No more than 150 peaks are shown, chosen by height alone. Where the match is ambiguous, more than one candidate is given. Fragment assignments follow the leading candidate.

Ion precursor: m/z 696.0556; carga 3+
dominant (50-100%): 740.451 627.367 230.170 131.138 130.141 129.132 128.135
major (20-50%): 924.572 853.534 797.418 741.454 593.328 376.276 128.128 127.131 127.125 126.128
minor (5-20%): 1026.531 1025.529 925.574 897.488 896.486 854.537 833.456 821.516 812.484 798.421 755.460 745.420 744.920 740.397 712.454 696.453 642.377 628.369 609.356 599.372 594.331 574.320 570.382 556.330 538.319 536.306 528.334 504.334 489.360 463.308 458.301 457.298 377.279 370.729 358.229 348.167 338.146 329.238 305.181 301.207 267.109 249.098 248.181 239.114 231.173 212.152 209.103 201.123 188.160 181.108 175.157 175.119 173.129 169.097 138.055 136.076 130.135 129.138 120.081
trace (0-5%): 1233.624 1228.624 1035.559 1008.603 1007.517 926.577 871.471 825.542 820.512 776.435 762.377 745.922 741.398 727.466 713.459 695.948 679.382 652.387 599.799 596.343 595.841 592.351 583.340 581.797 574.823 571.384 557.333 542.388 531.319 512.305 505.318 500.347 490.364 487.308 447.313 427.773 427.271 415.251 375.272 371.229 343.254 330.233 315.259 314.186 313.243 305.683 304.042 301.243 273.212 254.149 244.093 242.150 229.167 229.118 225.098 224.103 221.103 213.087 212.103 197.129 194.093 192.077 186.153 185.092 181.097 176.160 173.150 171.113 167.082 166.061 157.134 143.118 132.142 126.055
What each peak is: 120.081 is imm. F, 126.128 is tag reporter, 127.125 is tag reporter, 127.131 is tag reporter, 128.128 is tag reporter, 128.135 is tag reporter, 129.132 is tag reporter, 129.138 is tag reporter, 130.135 is tag reporter, 130.141 is tag reporter, 131.138 is tag reporter, 132.142 is tag reporter 13C, 181.108 is int(AH-CO), 201.123 is int(EV-CO), 209.103 is int(AH), 229.118 is int(EV), 230.170 is intact tag, 231.173 is intact tag 13C, 239.114 is int(HE-CO), 249.098 is int(HE-H2O), 267.109 is int(HE), 273.212 is a1, 301.207 is b1, 330.233 is a2, 338.146 is int(AHE), 358.229 is b2, 376.276 is y1, 377.279 is y1 13C, 528.334 is a4, 531.319 is b9++, 536.306 is y2, 538.319 is b4-H2O, 556.330 is b4, 557.333 is b4 13C, 581.797 is y8++, 593.328 is y3, 594.331 is y3 13C, 595.841 is b10++, 596.343 is b10++ 13C, 599.372 is a5, 609.356 is b5-H2O, 627.367 is b5, 628.369 is b5 13C, 712.454 is a6, 713.459 is a6 13C, 740.397 is y4, 740.451 is b6, 741.398 is y4 13C, 741.454 is b6 13C, 797.418 is y5, 798.421 is y5 13C, 825.542 is a7, 853.534 is b7, 854.537 is b7 13C, 896.486 is y6, 897.488 is y6 13C, 924.572 is b8, 925.574 is b8 13C, 926.577 is b8 13C2, 1007.517 is y7-H2O, 1025.529 is y7, 1026.531 is y7 13C, 1233.624 is y9
Candidates:
  [+229.1629]-AGPTALLAHEVGFGC[+57.0215]K[+229.1629] [99%]
PTMs: a TMT 6/10/11-plex tag on the N-terminus, carbamidomethylation on C15 and a TMT 6/10/11-plex tag on K16 | Molecular formula: C88[13C]8H154N22[15N]2O25S | Calculated mass: 2085.1447 Da | Intensity explained: 77% | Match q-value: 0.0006 | Protein match: Parkinson disease protein 7 homolog (Park7, Q99LX0) | Position in protein: 107-122 | Neutral mass: 2085.145 Da | Peptide ends: one end was not made by the enzyme

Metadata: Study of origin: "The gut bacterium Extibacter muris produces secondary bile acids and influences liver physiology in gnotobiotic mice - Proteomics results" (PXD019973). Organism of origin: Mus musculus. Mice were colonized from birth with the minimal microbiota Oligo-MM with or without Extibacter muris and fed a low-fat or high-fat diet for eight weeks. Liver proteomes were measured by TMT-labelled untargeted proteomics to assess the effect of E. muris colonization. Experimental condition: material: liver. The sample was digested using trypsin. MS/MS acquired on Q Exactive HF.